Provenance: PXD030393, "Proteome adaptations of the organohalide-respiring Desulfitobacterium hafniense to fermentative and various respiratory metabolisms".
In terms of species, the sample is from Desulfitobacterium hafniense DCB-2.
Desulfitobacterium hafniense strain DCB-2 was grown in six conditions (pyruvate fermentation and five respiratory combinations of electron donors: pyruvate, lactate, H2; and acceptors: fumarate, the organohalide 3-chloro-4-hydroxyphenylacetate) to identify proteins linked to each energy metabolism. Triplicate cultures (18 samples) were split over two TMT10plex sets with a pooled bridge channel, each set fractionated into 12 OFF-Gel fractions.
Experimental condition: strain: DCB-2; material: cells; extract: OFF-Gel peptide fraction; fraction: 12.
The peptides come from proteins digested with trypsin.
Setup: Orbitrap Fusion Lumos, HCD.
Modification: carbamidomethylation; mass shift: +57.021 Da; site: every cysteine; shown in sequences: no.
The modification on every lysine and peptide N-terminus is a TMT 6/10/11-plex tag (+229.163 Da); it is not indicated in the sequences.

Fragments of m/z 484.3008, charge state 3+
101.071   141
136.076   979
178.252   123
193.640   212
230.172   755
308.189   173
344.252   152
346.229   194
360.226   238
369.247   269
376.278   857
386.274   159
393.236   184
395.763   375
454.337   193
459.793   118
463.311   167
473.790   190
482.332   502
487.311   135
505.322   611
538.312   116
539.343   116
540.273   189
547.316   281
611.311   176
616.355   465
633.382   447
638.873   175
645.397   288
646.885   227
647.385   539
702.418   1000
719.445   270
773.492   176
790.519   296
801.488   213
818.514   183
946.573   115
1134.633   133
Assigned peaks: 376.278 y(1) +K, 505.322 y(2) +E, 633.382 y(3) +Q, 386.274 b(1) +R, 193.640 b(1)^2, 719.445 b(4) +IYG, 360.226 b(4)^2, 818.514 b(5) +V, 946.573 b(6) +Q, 473.790 b(6)^2, 538.312 b(7)^2 +E, 487.311 y(2)-H2O, 616.355 y(3)-NH3, 308.189 y(3)-H2O^2, 482.332 b(2)-NH3, 645.397 b(3)-NH3, 702.418 b(4)-NH3, 801.488 b(5)-NH3, 790.519 a(5), 101.071 imm(Q), 136.076 imm(Y), 230.172 cleaved tag
Peptide call: RIYGVQEK (almost certain)
Formula: C60[13C]8H113N15[15N]2O17
Monoisotopic mass: 1449.8709 Da
Error: +6.6 ppm
Backbone bonds with an ion: 5 of 7
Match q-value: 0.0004
Species: Desulfitobacterium hafniense
Observed mass: 1449.881 Da
Order not fixed by the main ion series: I2-G4